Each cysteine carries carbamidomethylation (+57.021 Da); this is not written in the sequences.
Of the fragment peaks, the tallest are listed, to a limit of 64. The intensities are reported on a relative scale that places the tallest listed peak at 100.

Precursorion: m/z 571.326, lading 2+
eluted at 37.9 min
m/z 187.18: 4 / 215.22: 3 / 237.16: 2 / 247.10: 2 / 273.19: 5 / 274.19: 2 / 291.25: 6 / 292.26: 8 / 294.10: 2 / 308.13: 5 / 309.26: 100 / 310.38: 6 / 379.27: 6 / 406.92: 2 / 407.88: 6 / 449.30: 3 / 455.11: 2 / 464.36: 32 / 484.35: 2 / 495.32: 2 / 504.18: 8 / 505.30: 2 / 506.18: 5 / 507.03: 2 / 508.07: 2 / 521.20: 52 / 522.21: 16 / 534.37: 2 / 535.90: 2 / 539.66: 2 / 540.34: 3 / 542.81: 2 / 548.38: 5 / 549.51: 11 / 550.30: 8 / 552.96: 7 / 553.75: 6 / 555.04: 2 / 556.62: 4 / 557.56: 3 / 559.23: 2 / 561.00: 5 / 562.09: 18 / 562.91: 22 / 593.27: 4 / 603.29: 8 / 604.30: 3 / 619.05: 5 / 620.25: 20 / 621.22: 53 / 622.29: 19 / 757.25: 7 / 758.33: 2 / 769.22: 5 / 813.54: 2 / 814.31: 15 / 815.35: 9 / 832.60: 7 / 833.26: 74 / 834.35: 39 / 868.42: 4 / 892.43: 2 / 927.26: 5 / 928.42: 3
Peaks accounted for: 309.26 -> y2, 833.26 -> b8, 621.22 -> b6, 521.20 -> y4, 834.35 -> b8 M+1, 464.36 -> y8(2+), 620.25 -> y5, 622.29 -> b6 M+1, 562.09 -> parent-H2O(2+), 522.21 -> b5, 814.31 -> y7, 603.29 -> b6-H2O, 757.25 -> y6, 593.27 -> a6, 604.30 -> b6-H2O M+1, 758.33 -> y6 M+1
Leading candidate: TLIGHVPDQR[Label:13C(6)]
Confidence: almost certain, 99%
Alternatives: none close
Mods: a heavy SILAC label on R10
Matched intensity: 68%
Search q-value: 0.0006
From protein: Phosphoenolpyruvate carboxykinase [GTP], mitochondrial (Pck2, Q8BH04)
Organism: Mus musculus
Precursor neutral mass: 1140.637 Da

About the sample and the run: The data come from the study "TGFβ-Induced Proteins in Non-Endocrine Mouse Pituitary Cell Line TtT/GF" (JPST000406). Organism: Mus musculus. Experimental condition: strain: TtT/GF; material: cultured cells; silac mix: vehicle (light) and TGFβ (heavy); fraction: fraction 14. Digested with trypsin. Tandem mass spectra were obtained on LTQ Orbitrap. Fragments were measured at unit resolution, so match them within 0.5 m/z.